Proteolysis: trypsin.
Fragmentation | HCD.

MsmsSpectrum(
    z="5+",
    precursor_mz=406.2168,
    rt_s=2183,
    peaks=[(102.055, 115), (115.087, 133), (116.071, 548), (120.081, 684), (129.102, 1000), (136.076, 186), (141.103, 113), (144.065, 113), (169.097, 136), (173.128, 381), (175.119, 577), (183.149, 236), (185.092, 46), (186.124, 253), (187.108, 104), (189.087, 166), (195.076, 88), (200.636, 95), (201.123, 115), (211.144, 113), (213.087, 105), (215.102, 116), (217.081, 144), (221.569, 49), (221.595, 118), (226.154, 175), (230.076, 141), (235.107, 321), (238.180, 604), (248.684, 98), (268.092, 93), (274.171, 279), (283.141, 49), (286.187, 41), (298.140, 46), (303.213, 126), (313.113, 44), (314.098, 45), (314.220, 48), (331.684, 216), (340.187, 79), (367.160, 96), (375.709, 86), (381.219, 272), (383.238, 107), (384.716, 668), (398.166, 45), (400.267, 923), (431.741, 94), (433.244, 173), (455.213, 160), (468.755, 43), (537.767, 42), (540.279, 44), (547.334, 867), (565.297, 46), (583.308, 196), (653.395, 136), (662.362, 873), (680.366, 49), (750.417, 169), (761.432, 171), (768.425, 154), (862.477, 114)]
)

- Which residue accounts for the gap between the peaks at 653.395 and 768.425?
  That is a gap of 115.030, so it matches aspartate (D) (residue mass 115.027).

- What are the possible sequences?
  GKKPIEDPANDTVDFPKR
Match probability: 99%

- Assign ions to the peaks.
  imm(E) 102.055; imm(F) 120.081; b2-NH3 169.097; int. TV-CO 173.128; y1 175.119; int. PI-CO 183.149; int. DP-CO 185.092; b2 186.124; int. VD-CO 187.108; int. DT-CO 189.087; y3(2+) 200.636; int. TV 201.123; int. PI 211.144; int. DP 213.087; int. VD 215.102; int. DT 217.081; int. KP 226.154; int. ND 230.076; y4(2+) 274.171; int. PAN 283.141; y2-NH3 286.187; y2 303.213; b3 314.220; y5(2+) 331.684; int. PIE 340.187; b7-H2O(2+) 375.709; y6(2+) 381.219; y3-NH3 383.238; b7(2+) 384.716; int. DPAN 398.166; y3 400.267; y7(2+) 431.741; b8(2+) 433.244; int. PIED 455.213; b9(2+) 468.755; y9-NH3(2+) 537.767; y4 547.334; b6 653.395; y5 662.362; b7-H2O 750.417; y6 761.432; b7 768.425; y7 862.477

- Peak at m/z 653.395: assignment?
  That peak, m/z 653.395, is b6: the first 6 residues (GKKPIE), charge 1+.

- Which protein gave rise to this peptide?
  Catenin delta-1 (CTNND1, O60716), residues 632 to 649.

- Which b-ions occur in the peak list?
  b2, b3, b6, b7, b8 and b9.

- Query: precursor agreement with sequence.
  Theoretical m/z = 406.2169, thus error = -0.4 ppm.